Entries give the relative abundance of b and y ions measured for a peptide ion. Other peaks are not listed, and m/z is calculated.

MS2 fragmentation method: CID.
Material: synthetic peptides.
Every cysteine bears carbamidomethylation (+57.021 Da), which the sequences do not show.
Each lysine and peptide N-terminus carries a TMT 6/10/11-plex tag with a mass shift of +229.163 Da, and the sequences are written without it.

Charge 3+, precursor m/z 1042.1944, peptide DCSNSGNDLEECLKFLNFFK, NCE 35
345.197 <15> (b1),
376.276 <18> (y1),
505.228 <9> (b2),
522.808 <2> (y6²⁺),
523.344 <26> (y2),
592.260 <6> (b3),
670.413 <25> (y3),
701.437 <21> (y7²⁺),
706.303 <21> (b4),
757.979 <9> (y8²⁺),
784.456 <50> (y4),
793.335 <12> (b5),
837.994 <23> (y9²⁺),
850.356 <17> (b6),
897.540 <39> (y5),
902.515 <26> (y10²⁺),
964.399 <23> (b7),
967.036 <11> (y11²⁺),
1023.579 <17> (y12²⁺),
1040.988 <7> (b14²⁺),
1044.608 <35> (y6),
1079.426 <100> (b8),
1081.092 <25> (y13²⁺),
1114.522 <32> (b15²⁺),
1138.114 <7> (y14²⁺),
1166.624 <23> (y15²⁺),
1171.064 <32> (b16²⁺),
1192.510 <16> (b9),
1210.140 <13> (y16²⁺),
1228.085 <32> (b17²⁺),
1267.162 <7> (y17²⁺),
1301.620 <17> (b18²⁺),
1310.678 <18> (y18²⁺),
1321.553 <28> (b10),
1375.154 <14> (b19²⁺),
1390.693 <39> (y19²⁺),
1401.866 <16> (y7),
1450.595 <21> (b11),
1514.950 <4> (y8),
1610.626 <7> (b12),
1674.981 <4> (y9),
1723.710 <8> (b13),
1804.023 <3> (y10),
1933.066 <2> (y11)

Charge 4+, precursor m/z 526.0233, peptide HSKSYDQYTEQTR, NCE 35
175.119 <2> (y1),
276.167 <5> (y2),
300.189 <1> (b4³⁺),
317.661 <10> (y5²⁺),
354.543 <2> (b5³⁺),
367.229 <2> (b1),
392.885 <77> (b6³⁺),
399.193 <10> (y6²⁺),
404.225 <18> (y3),
406.263 <6> (b3²⁺),
435.572 <99> (b7³⁺),
449.779 <5> (b4²⁺),
454.261 <8> (b2),
463.222 <5> (y7²⁺),
489.926 <100> (b8³⁺),
531.311 <5> (b5²⁺),
533.268 <25> (y4),
566.623 <7> (b10³⁺),
588.824 <48> (b6²⁺),
609.309 <10> (b11³⁺),
634.315 <60> (y5),
642.991 <6> (b12³⁺),
645.784 <2> (y10²⁺),
652.854 <85> (b7²⁺),
734.385 <21> (b8²⁺),
784.909 <4> (b9²⁺),
797.379 <18> (y6),
849.430 <1> (b10²⁺),
925.437 <5> (y7)

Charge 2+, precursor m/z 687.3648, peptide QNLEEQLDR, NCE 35
290.146 <2> (y2),
330.669 <7> (y5²⁺),
358.229 <17> (b1),
403.230 <3> (y3),
472.272 <19> (b2),
531.289 <35> (y4),
585.356 <23> (b3),
660.331 <37> (y5),
714.398 <62> (b4),
789.374 <12> (y6),
843.441 <53> (b5),
902.458 <13> (y7),
971.500 <30> (b6),
1016.501 <31> (y8),
1084.584 <17> (b7),
1199.611 <100> (b8)

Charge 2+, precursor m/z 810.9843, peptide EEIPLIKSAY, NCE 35
359.213 <14> (b1),
488.255 <66> (b2),
601.339 <51> (b3),
641.413 <34> (b7²⁺),
684.929 <29> (b8²⁺),
697.408 <20> (y4),
698.392 <9> (b4),
720.447 <39> (b9²⁺),
811.476 <2> (b5),
923.576 <4> (y6),
924.560 <12> (b6),
1020.629 <100> (y7),
1133.713 <18> (y8),
1262.756 <10> (y9)

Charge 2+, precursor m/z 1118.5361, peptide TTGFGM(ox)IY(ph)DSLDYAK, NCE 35
331.218 <5> (b1),
376.276 <33> (y1),
432.266 <9> (b2),
447.313 <19> (y2),
489.287 <13> (b3),
520.777 <2> (y7²⁺),
610.376 <100> (y3),
636.355 <19> (b4),
642.292 <1> (y8²⁺),
693.377 <11> (b5),
698.834 <2> (y9²⁺),
725.403 <17> (y4),
772.351 <2> (y10²⁺),
800.862 <2> (y11²⁺),
838.487 <9> (y5),
840.412 <11> (b6),
874.396 <4> (y12²⁺),
902.907 <3> (y13²⁺),
925.519 <99> (y6),
953.496 <17> (b7),
1040.546 <29> (y7),
1196.526 <7> (b8),
1283.576 <12> (y8),
1311.553 <37> (b9),
1396.660 <10> (y9),
1398.585 <4> (b10),
1511.669 <4> (b11),
1543.695 <3> (y10),
1600.717 <9> (y11),
1626.696 <28> (b12),
1747.785 <3> (y12),
1789.759 <6> (b13),
1804.807 <4> (y13),
1860.797 <7> (b14),
1905.854 <3> (y14)

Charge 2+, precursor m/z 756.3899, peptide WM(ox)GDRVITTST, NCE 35
389.227 <4> (y7²⁺),
409.193 <3> (y4),
416.250 <17> (b1),
446.221 <11> (b5²⁺),
495.755 <13> (b6²⁺),
522.277 <2> (y5),
548.769 <5> (y10²⁺),
552.297 <27> (b7²⁺),
563.285 <5> (b2),
602.821 <15> (b8²⁺),
620.306 <4> (b3),
621.345 <23> (y6),
653.345 <45> (b9²⁺),
696.861 <100> (b10²⁺),
735.333 <65> (b4),
777.446 <86> (y7),
891.434 <4> (b5),
892.473 <4> (y8),
949.495 <13> (y9),
990.503 <5> (b6),
1096.530 <14> (y10),
1103.587 <11> (b7),
1204.635 <5> (b8),
1305.682 <2> (b9)

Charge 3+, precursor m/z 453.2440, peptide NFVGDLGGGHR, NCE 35
156.593 <1> (y2²⁺),
175.119 <4> (y1),
185.103 <1> (y3²⁺),
213.614 <5> (y4²⁺),
242.125 <12> (y5²⁺),
298.667 <25> (y6²⁺),
312.178 <2> (y2),
344.213 <2> (b1),
356.180 <5> (y7²⁺),
369.199 <6> (y3),
384.691 <9> (y8²⁺),
426.221 <26> (y4),
483.242 <100> (y5),
491.282 <32> (b2),
590.350 <15> (b3),
592.307 <6> (b10²⁺),
596.326 <8> (y6),
647.371 <7> (b4),
711.353 <2> (y7),
762.398 <59> (b5),
768.375 <11> (y8),
875.482 <4> (b6),
932.504 <1> (b7)

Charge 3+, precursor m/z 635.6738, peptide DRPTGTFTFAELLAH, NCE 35
227.114 <5> (y2),
340.198 <1> (y3),
345.197 <1> (b1),
453.282 <3> (y4),
553.296 <2> (b8²⁺),
626.830 <3> (b9²⁺),
662.348 <9> (b10²⁺),
726.870 <78> (b11²⁺),
783.412 <95> (b12²⁺),
839.954 <78> (b13²⁺),
875.472 <100> (b14²⁺)

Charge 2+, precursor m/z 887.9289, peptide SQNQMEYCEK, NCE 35
317.202 <11> (b1),
376.276 <44> (y1),
445.261 <18> (b2),
505.318 <19> (y2),
559.304 <30> (b3),
665.349 <53> (y3),
687.362 <48> (b4),
818.403 <40> (b5),
828.412 <100> (y4),
947.445 <84> (b6),
957.455 <51> (y5),
1088.495 <58> (y6),
1110.509 <36> (b7),
1216.554 <19> (y7),
1270.539 <17> (b8),
1330.597 <31> (y8),
1399.582 <39> (b9),
1458.656 <10> (y9)